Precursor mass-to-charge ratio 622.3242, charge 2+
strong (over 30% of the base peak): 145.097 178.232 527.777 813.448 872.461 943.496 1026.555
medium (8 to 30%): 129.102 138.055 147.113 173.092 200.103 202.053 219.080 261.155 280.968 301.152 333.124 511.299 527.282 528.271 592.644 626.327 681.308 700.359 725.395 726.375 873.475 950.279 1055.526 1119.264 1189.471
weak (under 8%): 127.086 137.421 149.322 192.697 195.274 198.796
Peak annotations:
147.113 y1 +K
261.155 y2 +N
511.299 y4 +HI
626.327 y5 +D
725.395 y6 +V
872.461 y7 +F
943.496 y8 +A
173.092 b2 +TA
301.152 b3 +Q
129.102 y1-H2O
527.282 y9-H2O^2
527.777 y9-NH3^2
145.097 a2
200.103 int AQ
Suggested sequence: TAQAFVDHINK
ID confidence: very high, 99%
Competing matches: none close
Modifications: none | Chemical formula: C55H86N16O17 | Matched intensity: 47% | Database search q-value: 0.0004 | Protein match: Uncharacterized protein LOC113505498 (LOC113505498, A0A7E5WU17) | Species: Trichoplusia ni | Observed mass: 1242.634 Da

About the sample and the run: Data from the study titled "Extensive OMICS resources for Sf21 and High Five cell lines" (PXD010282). Species in the dataset: Spodoptera frugiperda and Trichoplusia ni. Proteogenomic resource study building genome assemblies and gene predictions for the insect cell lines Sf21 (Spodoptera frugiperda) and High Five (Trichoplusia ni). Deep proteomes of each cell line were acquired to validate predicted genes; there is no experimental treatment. Conditions of this sample: strain: High Five; material: cells; extract: tryptic peptides, high pH reversed-phase prefractionated; method: MaxQuant Andromeda peak list, HCD FTMS. Proteins were digested with trypsin. Multiply charged fragments may be listed at their singly charged m/z, since the data were charge-deconvoluted.